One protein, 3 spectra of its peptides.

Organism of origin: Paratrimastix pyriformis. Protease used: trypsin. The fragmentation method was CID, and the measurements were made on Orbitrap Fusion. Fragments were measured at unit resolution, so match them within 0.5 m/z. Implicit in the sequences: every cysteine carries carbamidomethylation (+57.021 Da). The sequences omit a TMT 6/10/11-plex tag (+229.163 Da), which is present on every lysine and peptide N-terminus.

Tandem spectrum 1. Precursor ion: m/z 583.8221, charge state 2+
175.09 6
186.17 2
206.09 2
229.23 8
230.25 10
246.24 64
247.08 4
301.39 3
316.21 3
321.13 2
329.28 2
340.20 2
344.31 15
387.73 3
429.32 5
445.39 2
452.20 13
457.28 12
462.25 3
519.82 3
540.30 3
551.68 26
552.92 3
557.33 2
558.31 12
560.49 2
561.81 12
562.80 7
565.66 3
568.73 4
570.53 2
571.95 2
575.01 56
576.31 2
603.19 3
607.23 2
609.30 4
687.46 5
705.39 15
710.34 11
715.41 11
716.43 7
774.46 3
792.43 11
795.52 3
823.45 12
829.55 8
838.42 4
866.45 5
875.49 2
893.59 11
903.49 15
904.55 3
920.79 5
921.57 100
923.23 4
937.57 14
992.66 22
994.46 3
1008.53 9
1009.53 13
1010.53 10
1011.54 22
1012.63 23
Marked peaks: y1 at 175.09 | y2-NH3 at 229.23 | y2 at 246.24 | a1 at 316.21 | b1 at 344.31 | a2 at 429.32 | b2 at 457.28 | y4 at 462.25 | b3-H2O at 540.30 | b3 at 558.31 | parent-H2O^2 at 575.01 | y5 at 609.30 | b4-H2O at 687.46 | b4 at 705.39 | y6 at 710.34 | b5-H2O at 774.46 | b5 at 792.43 | y7 at 823.45 | b6-H2O at 903.49 | b6 at 921.57 | b7 at 992.66
Potential peptides:
1. NLTFSEAR [99%]

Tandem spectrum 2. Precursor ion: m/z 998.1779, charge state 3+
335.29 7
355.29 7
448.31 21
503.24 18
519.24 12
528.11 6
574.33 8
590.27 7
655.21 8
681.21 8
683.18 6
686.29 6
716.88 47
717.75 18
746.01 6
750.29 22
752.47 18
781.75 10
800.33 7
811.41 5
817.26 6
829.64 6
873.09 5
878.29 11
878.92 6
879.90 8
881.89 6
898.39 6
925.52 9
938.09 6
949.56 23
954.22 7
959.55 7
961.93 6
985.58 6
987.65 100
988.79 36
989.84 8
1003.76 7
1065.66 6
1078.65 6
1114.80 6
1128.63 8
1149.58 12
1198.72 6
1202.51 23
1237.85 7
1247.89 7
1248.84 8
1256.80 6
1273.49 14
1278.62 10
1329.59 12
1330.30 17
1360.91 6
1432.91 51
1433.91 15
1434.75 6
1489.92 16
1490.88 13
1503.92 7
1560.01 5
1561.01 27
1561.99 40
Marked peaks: y2 at 335.29 | y3 at 448.31 | y4 at 519.24 | y5 at 590.27 | y13^2 at 716.88 | y6 at 750.29 | y14^2 at 752.47 | b13^2 at 829.64 | y7 at 878.29 | y8 at 949.56 | b7 at 987.65 | b7+i at 988.79 | y18^2 at 1003.76 | y9 at 1078.65 | y10 at 1149.58 | b20^2 at 1202.51 | b21^2 at 1237.85 | b9 at 1247.89 | b22^2 at 1273.49 | y11 at 1278.62 | b23^2 at 1329.59 | b10 at 1360.91 | y13 at 1432.91 | y13+i at 1433.91 | b11 at 1489.92 | b11+i at 1490.88 | y14 at 1503.92 | b12 at 1561.01
Potential peptides:
1. LLTLM[+15.9949]GIPYIEAPGEAEAQCAALCR [99%]

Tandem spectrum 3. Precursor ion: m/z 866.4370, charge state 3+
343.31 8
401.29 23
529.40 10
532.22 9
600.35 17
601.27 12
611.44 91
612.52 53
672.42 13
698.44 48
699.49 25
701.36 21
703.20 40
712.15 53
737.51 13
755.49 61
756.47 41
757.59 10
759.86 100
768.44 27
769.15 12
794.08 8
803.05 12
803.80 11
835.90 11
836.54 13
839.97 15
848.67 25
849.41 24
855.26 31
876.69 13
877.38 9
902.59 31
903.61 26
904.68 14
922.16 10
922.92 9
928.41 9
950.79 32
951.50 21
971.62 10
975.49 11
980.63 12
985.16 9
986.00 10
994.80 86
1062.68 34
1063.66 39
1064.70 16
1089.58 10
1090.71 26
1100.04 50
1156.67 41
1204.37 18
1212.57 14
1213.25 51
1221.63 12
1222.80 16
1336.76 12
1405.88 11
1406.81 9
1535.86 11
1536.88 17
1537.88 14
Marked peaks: b1 at 343.31 | y3 at 401.29 | b2 at 529.40 | b3 at 600.35 | y5 at 611.44 | y6 at 698.44 | y6+i at 699.49 | b4 at 701.36 | b11^2 at 712.15 | y7-H2O at 737.51 | y7 at 755.49 | b12^2 at 768.44 | b13^2 at 848.67 | y15^2 at 877.38 | y8 at 902.59 | b14^2 at 922.16 | b15^2 at 950.79 | b16-H2O^2 at 985.16 | y9 at 1062.68 | b8 at 1089.58 | b20^2 at 1212.57 | b12 at 1535.86
Potential peptides:
1. IWATGSEDMDSLCFGSPILLR [99%]

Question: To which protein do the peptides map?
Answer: Flap endonuclease 1 (PAPYR_312, A0ABQ8UVE1).

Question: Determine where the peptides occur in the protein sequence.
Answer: LLTLMGIPYIEAPGEAEAQCAALCR (144-168), IWATGSEDMDSLCFGSPILLR (172-192), NLTFSEAR (193-200).

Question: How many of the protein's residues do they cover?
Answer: 13% of the sequence (54 out of 416 residues).